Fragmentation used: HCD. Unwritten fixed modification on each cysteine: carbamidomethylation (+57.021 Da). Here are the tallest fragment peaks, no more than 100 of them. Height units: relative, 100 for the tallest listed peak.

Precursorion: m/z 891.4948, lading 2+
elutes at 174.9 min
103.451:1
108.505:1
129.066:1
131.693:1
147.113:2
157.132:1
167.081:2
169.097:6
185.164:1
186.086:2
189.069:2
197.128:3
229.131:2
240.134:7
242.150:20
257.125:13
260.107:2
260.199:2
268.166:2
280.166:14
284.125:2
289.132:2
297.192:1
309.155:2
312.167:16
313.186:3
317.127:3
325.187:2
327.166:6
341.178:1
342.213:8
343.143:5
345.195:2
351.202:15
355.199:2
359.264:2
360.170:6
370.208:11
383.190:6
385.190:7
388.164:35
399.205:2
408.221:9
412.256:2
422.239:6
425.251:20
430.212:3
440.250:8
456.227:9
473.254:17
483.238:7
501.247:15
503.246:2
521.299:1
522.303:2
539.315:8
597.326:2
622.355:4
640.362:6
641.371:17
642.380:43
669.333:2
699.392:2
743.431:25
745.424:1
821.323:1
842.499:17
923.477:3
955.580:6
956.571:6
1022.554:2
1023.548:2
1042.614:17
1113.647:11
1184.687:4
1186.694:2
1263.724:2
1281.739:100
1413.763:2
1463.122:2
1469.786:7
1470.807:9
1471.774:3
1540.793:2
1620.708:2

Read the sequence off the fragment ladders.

Given a precursor m/z of 891.4948 and a charge of 2+, the neutral mass equals 1780.975 Da.

y series read C-terminus first; origin at water plus a proton (19.018):
y1 147.113: +128.095 = K
y2 260.199: +113.086 = L/I
y3 359.264: +99.065 = V
y? 642.380: +283.116 = a gap that could be P + W
y? 743.431: +101.051 = T
y? 842.499: +99.068 = V
y? 955.580: +113.081 = L/I
y? 1042.614: +87.034 = S
y? 1113.647: +71.033 = A
y? 1184.687: +71.040 = A
y? 1281.739: +97.052 = P
From the final y ion to the full peptide (MH+): 500.24 = a gap (residues unknown)

b ions read from the N-terminal end; the starting point is a proton (1.007):
b? 129.066: +128.059 = a gap that could be Q, or A + G
b? 242.150: +113.084 = L/I
b? 313.186: +71.036 = A
b? 370.208: +57.022 = G
b? 501.247: +131.039 = M
b? 669.333: +168.086 = a gap that could be A + P

Combined: [128.059 Da]LAGMPAASLVT[283.116 Da]VLK. These steps give only the mass of each gap. L is written for L/I.

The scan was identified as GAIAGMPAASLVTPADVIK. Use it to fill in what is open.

The gap of 128.059 is GA, calculated 128.059.
The gap of 283.116 is PAD, calculated 283.117.
Peptide mass: 1780.976 Da (calculated).

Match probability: 99%
Peaks accounted for:
b2+: 129.066
y1+: 147.113
PA internal: 169.097
GM internal: 189.069
PAA internal: 240.134
b3+: 242.150
AGM internal: 260.107
y2+: 260.199
PAD internal: 284.125
b4+: 313.186
PAAS internal: 327.166
a5+: 342.213
y3+: 359.264
b5+: 370.208
PADV internal: 383.190
PAASL internal: 440.250
a6+: 473.254
b6-H2O+: 483.238
b6+: 501.247
PAASLV internal: 539.315
y13++: 641.371
y6+: 642.380
b8+: 669.333
y7+: 743.431
y8+: 842.499
y9+: 955.580
y10+: 1042.614
y11+: 1113.647
y12+: 1184.687
y13-H2O+: 1263.724
y13+: 1281.739